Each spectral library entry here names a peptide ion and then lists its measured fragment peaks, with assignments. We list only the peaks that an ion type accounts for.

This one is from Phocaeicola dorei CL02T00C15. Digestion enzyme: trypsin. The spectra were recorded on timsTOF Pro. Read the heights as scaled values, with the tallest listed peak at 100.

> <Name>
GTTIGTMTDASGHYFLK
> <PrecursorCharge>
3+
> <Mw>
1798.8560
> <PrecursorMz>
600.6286
Ion m/z;abundance %;assignment
242.113;17;b3-H2O
272.161;6;internal TIG
355.195;7;b4-H2O
407.266;6;y3
426.230;6;y7++
569.778;22;y10++
570.326;14;y4
635.303;19;y11++
635.807;23;y11++ iso1
685.823;17;y12++
705.327;30;y13-H2O++
707.392;9;y5
714.334;100;y13++
764.406;12;y6
770.878;18;y14++
771.376;24;y14++ iso1
821.402;21;y15++
851.441;24;y7
922.476;27;y8
1037.500;9;y9
1138.549;17;y10
Confidence: 0.99

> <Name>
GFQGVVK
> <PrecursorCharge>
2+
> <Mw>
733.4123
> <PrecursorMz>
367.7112
Ion m/z;abundance %;assignment
246.185;17;y2
339.207;11;y6++
345.254;9;y3
384.226;10;internal QGVV
390.184;8;b4
402.272;70;y4
513.300;100;y5-NH3
530.329;79;y5
Confidence: 0.99